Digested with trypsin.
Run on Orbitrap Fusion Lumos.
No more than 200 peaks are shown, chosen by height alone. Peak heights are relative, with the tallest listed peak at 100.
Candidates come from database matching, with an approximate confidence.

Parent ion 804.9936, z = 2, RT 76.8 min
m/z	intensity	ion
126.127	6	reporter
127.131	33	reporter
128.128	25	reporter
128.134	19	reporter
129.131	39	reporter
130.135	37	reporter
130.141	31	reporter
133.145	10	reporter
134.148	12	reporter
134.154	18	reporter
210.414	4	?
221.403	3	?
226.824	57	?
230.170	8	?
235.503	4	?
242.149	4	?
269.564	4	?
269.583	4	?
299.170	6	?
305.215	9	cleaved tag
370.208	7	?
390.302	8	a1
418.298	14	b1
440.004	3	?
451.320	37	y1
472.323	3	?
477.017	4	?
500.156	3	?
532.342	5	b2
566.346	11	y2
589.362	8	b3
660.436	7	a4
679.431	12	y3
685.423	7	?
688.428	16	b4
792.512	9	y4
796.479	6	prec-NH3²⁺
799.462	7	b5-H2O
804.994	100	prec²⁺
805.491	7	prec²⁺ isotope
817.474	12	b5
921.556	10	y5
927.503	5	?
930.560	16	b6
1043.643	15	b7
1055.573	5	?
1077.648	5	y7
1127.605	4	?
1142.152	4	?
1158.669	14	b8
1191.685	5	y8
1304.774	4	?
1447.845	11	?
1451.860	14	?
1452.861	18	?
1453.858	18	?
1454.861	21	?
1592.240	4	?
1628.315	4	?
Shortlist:
1) (+304.21)-LNGVELLDK(+304.21) (99%)
Mass error: -1.1 ppm
Intensity explained: 71%
Measured neutral mass: 1607.973 Da